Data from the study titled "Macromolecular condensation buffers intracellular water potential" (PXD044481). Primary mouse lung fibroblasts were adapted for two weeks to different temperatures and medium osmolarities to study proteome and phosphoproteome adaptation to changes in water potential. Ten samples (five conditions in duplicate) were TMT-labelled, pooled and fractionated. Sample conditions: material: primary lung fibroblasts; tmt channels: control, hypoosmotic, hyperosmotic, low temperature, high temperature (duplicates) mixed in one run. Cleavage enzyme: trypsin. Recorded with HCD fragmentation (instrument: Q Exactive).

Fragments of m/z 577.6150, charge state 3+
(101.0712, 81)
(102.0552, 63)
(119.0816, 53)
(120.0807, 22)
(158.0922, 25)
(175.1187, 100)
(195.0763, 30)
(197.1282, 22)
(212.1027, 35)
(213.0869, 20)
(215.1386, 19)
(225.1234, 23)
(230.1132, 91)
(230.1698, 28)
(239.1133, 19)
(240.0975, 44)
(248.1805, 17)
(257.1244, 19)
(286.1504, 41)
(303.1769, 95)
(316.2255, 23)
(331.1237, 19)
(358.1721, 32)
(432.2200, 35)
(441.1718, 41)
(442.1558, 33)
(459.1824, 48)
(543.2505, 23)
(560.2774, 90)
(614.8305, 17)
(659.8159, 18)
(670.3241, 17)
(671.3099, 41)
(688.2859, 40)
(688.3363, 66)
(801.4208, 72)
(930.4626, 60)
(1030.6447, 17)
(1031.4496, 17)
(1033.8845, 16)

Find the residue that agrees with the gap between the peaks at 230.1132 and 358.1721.
The difference is 128.0589, which corresponds to glutamine (Q), residue mass 128.0586.

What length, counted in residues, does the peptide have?
It contains 14 residues.

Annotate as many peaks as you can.
m/z 175.1187: y1 +R
m/z 303.1769: y2 +Q
m/z 432.2200: y3 +E
m/z 560.2774: y4 +Q
m/z 688.3363: y5 +Q
m/z 801.4208: y6 +L
m/z 930.4626: y7 +E
m/z 230.1132: b2 +TQ
m/z 358.1721: b3 +Q
m/z 688.2859: b6 +TND
m/z 158.0922: y1-NH3
m/z 286.1504: y2-NH3
m/z 543.2505: y4-NH3
m/z 670.3241: y5-H2O
m/z 671.3099: y5-NH3
m/z 212.1027: b2-H2O
m/z 213.0869: b2-NH3
m/z 257.1244: int QQ
m/z 331.1237: int TND
m/z 459.1824: int QTND
m/z 101.0712: Imm-Q
m/z 102.0552: Imm-E

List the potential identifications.
  TQQTNDIELQQEQR, high

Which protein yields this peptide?
Beta-mannosidase (Manba, Q8K2I4), residues 260 to 273.

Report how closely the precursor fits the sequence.
The calculated m/z is 577.6150, so the error is 0.0 ppm.

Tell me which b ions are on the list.
b2, b3 and b6.